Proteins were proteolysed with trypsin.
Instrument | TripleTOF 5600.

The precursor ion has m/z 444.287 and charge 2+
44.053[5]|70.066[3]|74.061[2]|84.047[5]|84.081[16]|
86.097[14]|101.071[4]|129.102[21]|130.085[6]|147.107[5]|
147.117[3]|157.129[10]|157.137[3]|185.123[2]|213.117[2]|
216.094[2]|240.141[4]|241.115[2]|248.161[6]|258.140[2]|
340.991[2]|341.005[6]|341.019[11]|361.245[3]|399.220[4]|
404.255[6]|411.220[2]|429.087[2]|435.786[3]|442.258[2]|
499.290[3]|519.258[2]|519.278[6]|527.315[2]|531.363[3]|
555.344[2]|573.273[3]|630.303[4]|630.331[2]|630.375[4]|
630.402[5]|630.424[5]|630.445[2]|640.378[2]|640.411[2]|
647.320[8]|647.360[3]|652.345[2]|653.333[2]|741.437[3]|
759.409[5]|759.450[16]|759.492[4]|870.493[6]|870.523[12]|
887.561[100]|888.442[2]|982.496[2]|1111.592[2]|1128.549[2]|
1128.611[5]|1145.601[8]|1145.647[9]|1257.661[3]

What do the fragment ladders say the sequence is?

The precursor is at m/z 444.287, its charge is 2+, and its neutral mass is 886.559 Da.

y ladder as read from the C-terminus, with water plus a proton (19.018) as the base:
y1 147.117: +128.099 = K
y2 248.161: +101.044 = T
y3 361.245: +113.084 = L/I
y5 531.363: +170.118 = a gap that may be A + V, or G + L/I (this step gives no order)
y6 630.424: +99.061 = V
y7 759.450: +129.026 = E
Remaining mass between the last y ion and MH+: 128.12 = K

b series (read from the N-terminus; start 1.007, a proton):
b2 258.140: +257.133 = a gap that may be A + W, or E + K, or R + T (this step gives no order)
b 527.315: +269.175 = a gap that may be L/I + R (this step gives no order)
b 640.411: +113.096 = L/I
Remainder from the last b ion to MH+ minus water: 229.15 = a gap that may be K + T (this step gives no order)

These steps get as far as KEV(170.118 Da)LTK, leaving the gaps open. L is written for L/I.

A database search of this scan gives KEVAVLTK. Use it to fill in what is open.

170.118: AV, 170.106 by calculation
Whole peptide: calculated 886.549 Da, measured 886.559.

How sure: 0.99
Peak annotations: {"147.117": "y_1+", "248.161": "y_2+", "361.245": "y_3+", "531.363": "y_5+", "630.424": "y_6+", "759.450": "y_7+", "258.140": "b_2+", "527.315": "b_5+", "640.411": "b_6+", "741.437": "b_7+", "129.102": "y_1-H2O+", "130.085": "y_1-NH3+", "240.141": "b_2-H2O+", "241.115": "b_2-NH3+", "411.220": "b_4-NH3+", "435.786": "prec-NH3++", "887.561": "prec+", "74.061": "imm(T)", "84.047": "imm(E-H2O)", "84.081": "imm(K-NH3)", "86.097": "imm(L/I)"}